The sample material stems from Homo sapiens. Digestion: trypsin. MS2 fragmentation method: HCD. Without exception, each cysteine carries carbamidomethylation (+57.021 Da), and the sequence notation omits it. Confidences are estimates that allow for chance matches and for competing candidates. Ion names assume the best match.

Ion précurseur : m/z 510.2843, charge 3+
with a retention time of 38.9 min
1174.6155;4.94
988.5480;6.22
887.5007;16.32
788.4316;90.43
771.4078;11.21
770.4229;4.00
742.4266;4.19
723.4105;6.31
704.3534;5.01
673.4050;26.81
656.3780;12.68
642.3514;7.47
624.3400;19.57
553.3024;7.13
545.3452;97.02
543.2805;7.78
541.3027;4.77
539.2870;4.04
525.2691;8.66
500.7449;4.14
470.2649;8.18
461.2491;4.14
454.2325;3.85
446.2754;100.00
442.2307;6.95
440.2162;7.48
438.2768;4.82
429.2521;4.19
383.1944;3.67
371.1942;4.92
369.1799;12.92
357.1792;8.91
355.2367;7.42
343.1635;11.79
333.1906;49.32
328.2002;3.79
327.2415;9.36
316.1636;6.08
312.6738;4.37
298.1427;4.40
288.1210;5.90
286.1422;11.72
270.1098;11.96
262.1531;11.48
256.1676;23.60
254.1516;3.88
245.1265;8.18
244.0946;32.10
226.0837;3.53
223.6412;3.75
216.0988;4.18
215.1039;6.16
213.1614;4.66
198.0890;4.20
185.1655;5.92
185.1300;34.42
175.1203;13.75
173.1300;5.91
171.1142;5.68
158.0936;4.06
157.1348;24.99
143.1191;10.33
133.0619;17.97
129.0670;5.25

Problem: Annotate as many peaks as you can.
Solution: internal AV-28 at 143.1191, a2 at 157.1348, y1-17 at 158.0936, internal AV at 171.1142, y1 at 175.1203, b2 at 185.1300, internal VL-28 at 185.1655, internal VL at 213.1614, internal VD at 215.1039, internal N[Deamidated]Q-28 at 216.0988, y4^2 at 223.6412, internal N[Deamidated]Q at 244.0946, y2-17 at 245.1265, b3 at 256.1676, y2 at 262.1531, internal DAT-18 at 270.1098, internal AVD at 286.1422, internal DAT at 288.1210, y3-17 at 316.1636, a4 at 327.2415, y6-18^2 at 328.2002, y3 at 333.1906, internal VN[Deamidated]Q at 343.1635, b4 at 355.2367, internal AAVD at 357.1792, y4-17 at 429.2521, internal VN[Deamidated]QV at 442.2307, y4 at 446.2754, b5 at 470.2649, b6 at 541.3027, y5 at 545.3452, b7-18 at 624.3400, b7 at 642.3514, y6-17 at 656.3780, y6 at 673.4050, b8-18 at 723.4105, y7-18 at 770.4229, y7-17 at 771.4078, y7 at 788.4316, y8 at 887.5007, y9 at 988.5480, y11 at 1174.6155

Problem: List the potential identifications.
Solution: LAAVDATVN[Deamidated]QVLASR
Confidence in the match: near certain

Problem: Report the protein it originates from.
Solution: Protein disulfide-isomerase A6 (PDIA6, Q15084), residues 217 to 231.

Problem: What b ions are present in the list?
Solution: b2, b3, b4, b5, b6 and b7.

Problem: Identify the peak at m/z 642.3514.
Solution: The peak at m/z 642.3514 is the ion b7, which here means the first 7 residues (LAAVDAT), charge 1+.

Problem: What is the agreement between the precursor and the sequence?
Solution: Theoretical m/z = 510.2825, thus error = +3.5 ppm.